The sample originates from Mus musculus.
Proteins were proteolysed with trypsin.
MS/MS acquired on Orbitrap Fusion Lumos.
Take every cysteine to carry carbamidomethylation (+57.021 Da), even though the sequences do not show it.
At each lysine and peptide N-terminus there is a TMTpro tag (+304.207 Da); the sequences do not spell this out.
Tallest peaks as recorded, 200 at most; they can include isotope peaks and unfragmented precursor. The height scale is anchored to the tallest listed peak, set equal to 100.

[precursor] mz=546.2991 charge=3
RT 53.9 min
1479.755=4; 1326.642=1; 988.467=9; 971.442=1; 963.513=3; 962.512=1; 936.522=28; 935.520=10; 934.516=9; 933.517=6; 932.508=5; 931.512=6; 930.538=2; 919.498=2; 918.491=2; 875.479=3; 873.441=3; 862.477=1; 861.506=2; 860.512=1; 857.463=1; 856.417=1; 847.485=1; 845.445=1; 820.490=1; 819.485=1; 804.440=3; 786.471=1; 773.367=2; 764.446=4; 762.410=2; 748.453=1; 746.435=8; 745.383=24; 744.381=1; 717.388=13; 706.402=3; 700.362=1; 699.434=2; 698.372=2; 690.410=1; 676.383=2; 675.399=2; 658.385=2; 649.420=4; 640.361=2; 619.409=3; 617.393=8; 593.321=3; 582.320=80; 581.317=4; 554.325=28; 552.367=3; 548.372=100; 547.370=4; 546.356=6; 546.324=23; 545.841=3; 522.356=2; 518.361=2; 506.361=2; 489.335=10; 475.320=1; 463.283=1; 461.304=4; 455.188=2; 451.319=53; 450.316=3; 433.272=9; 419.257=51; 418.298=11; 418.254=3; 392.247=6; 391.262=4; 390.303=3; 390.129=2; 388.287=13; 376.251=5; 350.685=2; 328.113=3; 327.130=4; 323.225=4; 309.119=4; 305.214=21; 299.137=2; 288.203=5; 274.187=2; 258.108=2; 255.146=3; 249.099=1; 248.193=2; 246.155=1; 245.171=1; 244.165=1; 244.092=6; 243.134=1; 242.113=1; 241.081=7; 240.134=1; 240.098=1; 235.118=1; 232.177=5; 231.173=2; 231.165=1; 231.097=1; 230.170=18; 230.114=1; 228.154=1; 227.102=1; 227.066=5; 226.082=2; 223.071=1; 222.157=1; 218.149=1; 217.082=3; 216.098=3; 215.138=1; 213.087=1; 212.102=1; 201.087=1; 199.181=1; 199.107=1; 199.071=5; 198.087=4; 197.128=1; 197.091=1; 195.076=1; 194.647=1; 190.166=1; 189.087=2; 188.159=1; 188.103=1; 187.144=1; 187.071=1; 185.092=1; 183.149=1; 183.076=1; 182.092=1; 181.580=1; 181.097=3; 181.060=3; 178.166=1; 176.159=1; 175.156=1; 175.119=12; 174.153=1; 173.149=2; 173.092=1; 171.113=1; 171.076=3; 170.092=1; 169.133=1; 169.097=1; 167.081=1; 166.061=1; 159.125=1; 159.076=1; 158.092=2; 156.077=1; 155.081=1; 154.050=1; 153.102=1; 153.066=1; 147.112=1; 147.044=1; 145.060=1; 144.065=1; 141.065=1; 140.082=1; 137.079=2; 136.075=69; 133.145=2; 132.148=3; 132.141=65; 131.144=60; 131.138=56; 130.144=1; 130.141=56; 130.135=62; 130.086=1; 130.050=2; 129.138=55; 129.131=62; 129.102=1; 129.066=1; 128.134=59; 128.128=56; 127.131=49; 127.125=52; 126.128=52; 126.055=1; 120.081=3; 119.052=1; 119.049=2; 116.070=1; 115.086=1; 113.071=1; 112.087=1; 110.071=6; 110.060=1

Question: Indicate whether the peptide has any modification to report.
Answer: None to report.

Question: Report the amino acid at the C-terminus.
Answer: Lysine, symbol K.

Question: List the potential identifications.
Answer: NYYQDTPK, probability 0.99

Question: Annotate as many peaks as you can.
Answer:
y1 451.319
y2 548.372
y3 649.420
y4 764.446
b1 419.257
b2 582.320
b3 745.383
b4 873.441
b5 988.467
y4-18 746.435
y5-17 875.479
b4-17 856.417
b5-17 971.442
a1 391.262
a2 554.325
a3 717.388
a4 845.445
internal-TP-28 171.113
internal-TP-18 181.097
internal-DT-28 189.087
internal-DT-18 199.071
internal-TP 199.107
internal-QD-28 216.098
internal-DT 217.082
internal-QD 244.092
imm. Y 136.075
intact tag 305.214
reporter ion 126.128
reporter ion 127.125
reporter ion 127.131
reporter ion 128.128
reporter ion 128.134
reporter ion 129.131
reporter ion 129.138
reporter ion 130.135
reporter ion 130.141
reporter ion 130.144
reporter ion 131.138
reporter ion 131.144
reporter ion 132.141
reporter ion 132.148
reporter ion 133.145
imm. Y M+1 137.079

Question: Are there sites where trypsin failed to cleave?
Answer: The peptide contains none.

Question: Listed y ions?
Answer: y1, y2, y3 and y4.

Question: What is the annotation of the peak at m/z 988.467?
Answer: For m/z 988.467, the assignment is b5: the first 5 residues (NYYQD), charge 1+.

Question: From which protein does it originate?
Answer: Nucleolar protein 16 (Nop16, Q9CPT5), residues 139 to 146.